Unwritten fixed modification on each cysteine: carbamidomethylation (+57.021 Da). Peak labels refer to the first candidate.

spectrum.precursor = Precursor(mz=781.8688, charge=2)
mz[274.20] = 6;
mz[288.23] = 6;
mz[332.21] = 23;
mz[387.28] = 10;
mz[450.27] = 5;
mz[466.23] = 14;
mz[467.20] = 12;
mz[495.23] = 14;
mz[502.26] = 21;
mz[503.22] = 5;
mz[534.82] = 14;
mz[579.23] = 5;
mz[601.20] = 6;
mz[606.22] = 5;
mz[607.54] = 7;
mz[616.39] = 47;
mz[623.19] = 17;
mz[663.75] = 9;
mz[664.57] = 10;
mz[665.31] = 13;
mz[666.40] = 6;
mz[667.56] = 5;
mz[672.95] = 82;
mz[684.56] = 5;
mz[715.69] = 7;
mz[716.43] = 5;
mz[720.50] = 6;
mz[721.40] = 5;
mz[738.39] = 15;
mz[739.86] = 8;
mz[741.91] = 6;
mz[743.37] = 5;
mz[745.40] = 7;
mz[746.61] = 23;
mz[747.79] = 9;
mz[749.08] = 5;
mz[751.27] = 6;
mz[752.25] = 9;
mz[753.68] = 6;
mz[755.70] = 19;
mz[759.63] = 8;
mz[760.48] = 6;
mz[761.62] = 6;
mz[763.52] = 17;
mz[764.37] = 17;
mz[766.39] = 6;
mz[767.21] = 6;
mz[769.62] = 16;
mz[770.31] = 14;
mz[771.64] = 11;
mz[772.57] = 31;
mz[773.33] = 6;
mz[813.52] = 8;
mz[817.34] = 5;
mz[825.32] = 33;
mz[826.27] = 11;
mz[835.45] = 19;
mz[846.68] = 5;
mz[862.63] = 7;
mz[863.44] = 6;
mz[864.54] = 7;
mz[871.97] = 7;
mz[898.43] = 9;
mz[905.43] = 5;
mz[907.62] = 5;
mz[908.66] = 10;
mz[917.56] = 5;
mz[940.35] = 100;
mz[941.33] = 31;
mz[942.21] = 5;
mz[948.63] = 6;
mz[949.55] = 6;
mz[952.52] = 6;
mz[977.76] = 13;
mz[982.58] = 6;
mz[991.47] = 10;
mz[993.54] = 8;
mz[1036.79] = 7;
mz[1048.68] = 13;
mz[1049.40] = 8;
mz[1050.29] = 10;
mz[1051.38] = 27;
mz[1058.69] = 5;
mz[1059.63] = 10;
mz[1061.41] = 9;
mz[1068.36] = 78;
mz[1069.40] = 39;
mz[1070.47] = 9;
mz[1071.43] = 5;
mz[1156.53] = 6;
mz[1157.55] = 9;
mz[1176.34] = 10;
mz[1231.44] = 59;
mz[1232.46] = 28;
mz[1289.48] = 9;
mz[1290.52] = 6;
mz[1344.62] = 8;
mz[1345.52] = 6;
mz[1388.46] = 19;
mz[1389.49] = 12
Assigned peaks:
y2 +VR: 274.20
y3 +L: 387.28
y4 +D: 502.26
y5 +Y: 665.31
y6 +C: 825.32
y7 +D: 940.35
y8 +Q: 1068.36
y8 2+: 534.82
y9 +Y: 1231.44
y9 2+: 616.39
y10 +L: 1344.62
y10 2+: 672.95
b3 +AFL: 332.21
b4 +Y: 495.23
b5 +Q: 623.19
b6 +D: 738.39
b7 +C: 898.43
b8 +Y: 1061.41
b9 +D: 1176.34
b10 +L: 1289.48
b11 +V: 1388.46
y8-NH3: 1051.38
b5-NH3: 606.22
p-H2O 2+: 772.57
y4 isotope: 503.22
y5 isotope: 666.40
y6 isotope: 826.27
y7 isotope: 941.33
y8 isotope: 1069.40
y9 isotope: 1232.46
b10 isotope: 1290.52
y10 isotope: 1345.52
b11 isotope: 1389.49
Peptide: AFLYQDCYDLVR (very strong)
Theoretical neutral mass: 1561.7235 Da
Precursor error: -0.3 ppm
Cleavages seen: 10 of 11
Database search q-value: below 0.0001
Organism: Magallana gigas

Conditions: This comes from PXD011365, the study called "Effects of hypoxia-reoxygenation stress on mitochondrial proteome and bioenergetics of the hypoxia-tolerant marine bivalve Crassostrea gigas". Sample organism: Magallana gigas. Sample conditions: material: gill mitochondria; extract: phosphoprotein-enriched mitochondrial proteins. Peptides were produced with trypsin as the protease. Fragments were measured at unit resolution, so match them within 0.5 m/z.